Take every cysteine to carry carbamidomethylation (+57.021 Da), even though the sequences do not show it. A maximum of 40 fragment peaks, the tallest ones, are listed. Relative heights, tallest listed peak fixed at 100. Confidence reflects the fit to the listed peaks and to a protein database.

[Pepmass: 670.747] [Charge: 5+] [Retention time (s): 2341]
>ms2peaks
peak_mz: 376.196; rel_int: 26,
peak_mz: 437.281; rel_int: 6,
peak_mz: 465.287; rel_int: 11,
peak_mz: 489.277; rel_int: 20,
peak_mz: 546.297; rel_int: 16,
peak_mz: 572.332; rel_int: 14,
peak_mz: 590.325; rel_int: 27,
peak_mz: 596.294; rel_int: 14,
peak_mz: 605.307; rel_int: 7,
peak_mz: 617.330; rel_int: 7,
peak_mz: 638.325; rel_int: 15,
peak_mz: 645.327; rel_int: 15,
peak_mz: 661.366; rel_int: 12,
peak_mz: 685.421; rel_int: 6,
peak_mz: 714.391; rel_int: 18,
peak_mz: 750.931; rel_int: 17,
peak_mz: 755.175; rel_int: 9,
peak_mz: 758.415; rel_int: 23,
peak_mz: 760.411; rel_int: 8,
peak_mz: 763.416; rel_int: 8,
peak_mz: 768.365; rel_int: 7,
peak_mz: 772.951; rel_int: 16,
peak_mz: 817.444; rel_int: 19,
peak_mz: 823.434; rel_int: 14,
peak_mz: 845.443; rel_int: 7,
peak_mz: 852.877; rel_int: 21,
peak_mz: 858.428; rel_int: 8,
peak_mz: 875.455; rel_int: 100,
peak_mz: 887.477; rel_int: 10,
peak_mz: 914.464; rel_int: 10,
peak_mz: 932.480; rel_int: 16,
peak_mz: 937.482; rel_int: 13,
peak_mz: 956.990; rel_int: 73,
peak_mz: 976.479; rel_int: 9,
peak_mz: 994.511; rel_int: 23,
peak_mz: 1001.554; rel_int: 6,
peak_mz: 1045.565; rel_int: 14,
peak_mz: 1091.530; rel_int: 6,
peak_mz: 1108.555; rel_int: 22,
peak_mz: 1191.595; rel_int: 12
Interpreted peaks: 376.20 [y(3)], 465.29 [b(4)], 489.28 [y(4)], 590.33 [y(5)], 596.29 [b(11)-H2O^2], 605.31 [b(11)^2], 638.33 [y(17)^3], 661.37 [y(6)], 758.42 [y(7)], 823.43 [b(7)], 845.44 [y(8)], 914.46 [y(9)-H2O], 932.48 [y(9)], 937.48 [b(8)], 956.99 [y(17)^2], 994.51 [b(9)], 1045.57 [y(10)], 1091.53 [b(10)-NH3], 1108.56 [b(10)], 1191.60 [b(11)-H2O]
Peptide: IITHPNFNGNTLDNDIM[Oxidation]LIKLSSPATLNSR, carrying an aluminium ion in place of three protons (+23.958 Da) at an undetermined site (prob. 90%)
Protein: Trypsin (P00761)
Neutral mass: 3348.699 Da

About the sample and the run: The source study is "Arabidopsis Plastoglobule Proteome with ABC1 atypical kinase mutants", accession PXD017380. The sample was prepared from Arabidopsis thaliana. Experimental condition: strain: Col-0; time: 2.5 weeks growth; medium: soil, 16 hour photoperiod. Proteins were digested with trypsin. Source instrument: Q Exactive.